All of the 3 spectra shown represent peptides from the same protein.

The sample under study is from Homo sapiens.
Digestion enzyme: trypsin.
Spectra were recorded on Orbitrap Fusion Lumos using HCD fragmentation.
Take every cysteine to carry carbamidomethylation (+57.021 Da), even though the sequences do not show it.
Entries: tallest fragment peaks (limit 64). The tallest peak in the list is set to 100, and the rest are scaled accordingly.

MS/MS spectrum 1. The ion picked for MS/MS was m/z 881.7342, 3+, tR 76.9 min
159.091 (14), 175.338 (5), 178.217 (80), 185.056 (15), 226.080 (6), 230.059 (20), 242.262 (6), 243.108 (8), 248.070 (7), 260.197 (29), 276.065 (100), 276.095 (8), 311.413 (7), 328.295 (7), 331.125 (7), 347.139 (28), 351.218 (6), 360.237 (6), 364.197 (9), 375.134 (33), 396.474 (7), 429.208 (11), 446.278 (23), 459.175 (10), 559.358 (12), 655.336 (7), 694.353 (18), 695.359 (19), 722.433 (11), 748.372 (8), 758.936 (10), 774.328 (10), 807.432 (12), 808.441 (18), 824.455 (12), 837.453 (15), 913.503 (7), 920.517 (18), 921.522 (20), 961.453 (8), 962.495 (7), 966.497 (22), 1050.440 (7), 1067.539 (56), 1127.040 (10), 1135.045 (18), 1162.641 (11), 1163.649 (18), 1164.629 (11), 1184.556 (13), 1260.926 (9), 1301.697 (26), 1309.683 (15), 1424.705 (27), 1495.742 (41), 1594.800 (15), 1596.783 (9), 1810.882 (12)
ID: CDVTDNQSEVADK(+114.04)TEDYLWLK (99%)
Explained peaks:
m/z 159.091: immonium W
m/z 243.108: int NQ
m/z 248.070: a2
m/z 260.197: y2
m/z 276.065: b2
m/z 331.125: int TDN
m/z 347.139: a3
m/z 375.134: b3
m/z 429.208: int ADK(+114.04)
m/z 446.278: y3
m/z 559.358: y4
m/z 655.336: y9++
m/z 722.433: y5
m/z 748.372: y11++
m/z 837.453: y6
m/z 961.453: y15-NH3++
m/z 966.497: y7
m/z 1067.539: y8
m/z 1135.045: y18++
m/z 1184.556: y19++
m/z 1309.683: y9
m/z 1424.705: y10
m/z 1495.742: y11
m/z 1594.800: y12
m/z 1810.882: y14

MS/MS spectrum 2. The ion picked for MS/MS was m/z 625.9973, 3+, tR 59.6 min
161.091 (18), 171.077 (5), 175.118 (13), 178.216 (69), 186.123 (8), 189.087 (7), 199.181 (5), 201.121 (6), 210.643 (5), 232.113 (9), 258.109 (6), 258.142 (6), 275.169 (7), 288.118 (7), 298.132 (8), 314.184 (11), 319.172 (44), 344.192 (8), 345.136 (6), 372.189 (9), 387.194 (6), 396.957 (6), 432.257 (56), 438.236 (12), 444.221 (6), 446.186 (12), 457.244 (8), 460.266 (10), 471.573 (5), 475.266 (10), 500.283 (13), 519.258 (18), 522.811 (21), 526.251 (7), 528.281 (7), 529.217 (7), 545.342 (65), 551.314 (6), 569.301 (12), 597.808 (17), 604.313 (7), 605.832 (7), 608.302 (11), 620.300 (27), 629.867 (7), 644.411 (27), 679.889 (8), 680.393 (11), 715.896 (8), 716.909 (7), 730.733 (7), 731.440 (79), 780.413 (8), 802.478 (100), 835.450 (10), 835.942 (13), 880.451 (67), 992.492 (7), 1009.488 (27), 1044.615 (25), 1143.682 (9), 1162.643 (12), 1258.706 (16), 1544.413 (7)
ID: TSQETADVK(+114.04)ASVLLGSR (99%)
Explained peaks:
m/z 161.091: a2
m/z 171.077: b2-H2O
m/z 175.118: y1
m/z 189.087: b2
m/z 258.109: int QE
m/z 288.118: int TAD
m/z 314.184: int K(+114.04)A
m/z 319.172: y3
m/z 432.257: y4
m/z 446.186: b4
m/z 457.244: int DVK(+114.04)
m/z 500.283: int VK(+114.04)AS
m/z 522.811: y9++
m/z 528.281: int ADVK(+114.04)
m/z 529.217: b5-H2O
m/z 545.342: y5
m/z 629.867: y11++
m/z 644.411: y6
m/z 715.896: y13++
m/z 731.440: y7
m/z 780.413: y14++
m/z 802.478: y8
m/z 835.450: y15-H2O++
m/z 835.942: y15-NH3++
m/z 1044.615: y9
m/z 1143.682: y10
m/z 1258.706: y11

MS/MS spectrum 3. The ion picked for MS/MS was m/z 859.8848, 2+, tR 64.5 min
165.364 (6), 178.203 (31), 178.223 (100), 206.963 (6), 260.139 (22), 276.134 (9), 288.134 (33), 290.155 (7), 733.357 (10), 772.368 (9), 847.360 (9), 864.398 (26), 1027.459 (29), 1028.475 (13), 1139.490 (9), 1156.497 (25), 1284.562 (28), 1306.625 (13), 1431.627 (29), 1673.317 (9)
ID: TWFQEYMNSK(+114.04)DR (99%)
Explained peaks:
m/z 260.139: a2
m/z 276.134: int FQ
m/z 288.134: b2
m/z 733.357: y5
m/z 864.398: y6
m/z 1027.459: y7
m/z 1156.497: y8
m/z 1284.562: y9
m/z 1431.627: y10

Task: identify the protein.
Nuclear pore complex protein Nup93 (NUP93, Q8N1F7).

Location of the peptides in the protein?
TSQETADVKASVLLGSR (51-67), TWFQEYMNSKDR (350-361), CDVTDNQSEVADKTEDYLWLK (397-417).

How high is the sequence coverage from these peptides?
Residues covered: 50; residues in the protein: 819; coverage: 6%.